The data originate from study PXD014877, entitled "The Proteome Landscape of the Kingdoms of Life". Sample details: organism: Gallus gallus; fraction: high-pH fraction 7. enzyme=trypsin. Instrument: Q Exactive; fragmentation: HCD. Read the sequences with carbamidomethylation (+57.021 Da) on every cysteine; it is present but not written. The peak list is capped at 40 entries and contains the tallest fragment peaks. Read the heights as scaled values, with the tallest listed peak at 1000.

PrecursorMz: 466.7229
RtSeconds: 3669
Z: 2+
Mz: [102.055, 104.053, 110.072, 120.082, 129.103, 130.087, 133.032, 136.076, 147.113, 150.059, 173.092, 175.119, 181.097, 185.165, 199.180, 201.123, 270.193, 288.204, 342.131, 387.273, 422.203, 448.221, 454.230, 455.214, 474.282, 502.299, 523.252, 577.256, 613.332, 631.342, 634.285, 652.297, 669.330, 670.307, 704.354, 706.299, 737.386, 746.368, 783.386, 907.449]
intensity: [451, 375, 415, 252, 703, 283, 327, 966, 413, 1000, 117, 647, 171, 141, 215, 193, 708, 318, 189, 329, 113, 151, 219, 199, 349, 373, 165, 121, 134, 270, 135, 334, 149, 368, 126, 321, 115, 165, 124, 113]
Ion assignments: 150.059 (y(1) +M), 670.307 (b(6)), 783.386 (b(7) +L), 523.252 (b(5)-H2O), 652.297 (b(6)-H2O), 102.055 (a(1)), 173.092 (a(2)), 342.131 (internal PDE), 455.214 (internal PDEL), 104.053 (M immonium)
Peptide call: EAKPDELM, 45%
Observed mass: 931.431 Da